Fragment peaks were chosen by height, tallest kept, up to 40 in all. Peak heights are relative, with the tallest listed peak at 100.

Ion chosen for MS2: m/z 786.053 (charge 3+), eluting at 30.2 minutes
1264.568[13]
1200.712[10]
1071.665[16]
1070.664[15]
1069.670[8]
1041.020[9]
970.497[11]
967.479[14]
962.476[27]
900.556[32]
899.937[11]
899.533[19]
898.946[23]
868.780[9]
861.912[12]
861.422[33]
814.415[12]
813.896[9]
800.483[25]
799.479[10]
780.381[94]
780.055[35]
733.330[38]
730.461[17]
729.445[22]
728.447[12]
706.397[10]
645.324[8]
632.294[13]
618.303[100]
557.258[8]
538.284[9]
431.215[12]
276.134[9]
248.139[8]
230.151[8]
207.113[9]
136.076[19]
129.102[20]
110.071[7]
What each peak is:
m/z 618.303: y6
m/z 733.330: y7
m/z 861.422: y8
m/z 431.215: y8^2
m/z 962.476: y9
m/z 538.284: y10^2
m/z 813.896: y15^2
m/z 898.946: y17^2
m/z 967.479: y18^2
m/z 645.324: y18^3
m/z 1041.020: y19^2
m/z 276.134: b2
m/z 861.912: y16-NH3^2
m/z 1264.568: b11-NH3
m/z 632.294: b11-H2O^2
m/z 248.139: a2
m/z 780.055: precursor-H2O^3
m/z 780.381: precursor-NH3^3
m/z 230.151: int TK
m/z 110.071: immonium H
m/z 136.076: immonium Y
Plausible peptides: {"QFFHGLYATTDITKDPMSAGR": "90%"}
Mods: none
Chemical formula: C105H158N28O32S
Explained intensity: 65%
Cleavages seen: 9 of 20
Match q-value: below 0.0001
Protein match: 3-methyl-2-oxobutanoate dehydrogenase (2-methylpropanoyl-transferring) (Celly_2779, F0RB19)
Species: Cellulophaga lytica
Observed mass: 2355.137 Da

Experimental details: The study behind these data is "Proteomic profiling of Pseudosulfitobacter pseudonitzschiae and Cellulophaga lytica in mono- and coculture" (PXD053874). The study covers Cellulophaga lytica and Pseudosulfitobacter pseudonitzschiae. Conditions of this sample: material: cells from agar colonies; medium: RMAR agar (1.2% agar). Protein digestion was performed with trypsin. The mass spectrometer used was Orbitrap Exploris 480, with HCD as the fragmentation method.